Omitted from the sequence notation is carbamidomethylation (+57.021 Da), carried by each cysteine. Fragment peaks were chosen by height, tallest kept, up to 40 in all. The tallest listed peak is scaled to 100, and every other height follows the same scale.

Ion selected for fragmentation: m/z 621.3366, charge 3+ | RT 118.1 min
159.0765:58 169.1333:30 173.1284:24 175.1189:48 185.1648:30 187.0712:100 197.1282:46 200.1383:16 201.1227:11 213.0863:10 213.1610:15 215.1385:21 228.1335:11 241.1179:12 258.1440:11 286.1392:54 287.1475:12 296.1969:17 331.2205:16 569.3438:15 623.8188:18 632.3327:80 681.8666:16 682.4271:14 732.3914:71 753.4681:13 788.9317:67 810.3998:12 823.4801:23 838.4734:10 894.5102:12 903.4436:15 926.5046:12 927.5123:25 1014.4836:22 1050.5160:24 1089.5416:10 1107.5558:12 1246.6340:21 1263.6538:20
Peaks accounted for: 175.1189 = y(1), 331.2205 = y(2), 1263.6538 = y(10), 632.3327 = y(10)(2+), 681.8666 = y(11)(2+), 732.3914 = y(12)(2+), 788.9317 = y(13)(2+), 838.4734 = y(14)(2+), 187.0712 = b(2), 286.1392 = b(3), 903.4436 = y(7)-NH3, 1050.5160 = y(8)-NH3, 1246.6340 = y(10)-NH3, 623.8188 = y(10)-NH3(2+), 159.0765 = a(2), 258.1440 = a(3), 169.1333 = int VP-CO, 173.1284 = int TV-CO, 185.1648 = int VI-CO, 197.1282 = int VP, 201.1227 = int TV, 213.1610 = int VI, 215.1385 = int IT, 296.1969 = int VPV
Sequence: DAVITVPVFFNQAERR (confidence 90%)
Bond coverage: 7 of 15
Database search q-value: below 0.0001
Order not shown by the fragments: D1-A2, P7-E14

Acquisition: Sampled organism(s): Homo sapiens. The study asks how loss of the E3 ubiquitin ligase TRAF7, mutated in meningioma, rewires the proteome of primary meningeal cells. These shotgun proteome runs likely compare TRAF7 knockdown (shTRAF7) with GFP control knockdown (shGFP), in triplicate. Recorded for this sample: material: primary meningeal cells; extract: tryptic digest, total proteome. The peptides come from proteins digested with trypsin. Instrument used: Q Exactive HF.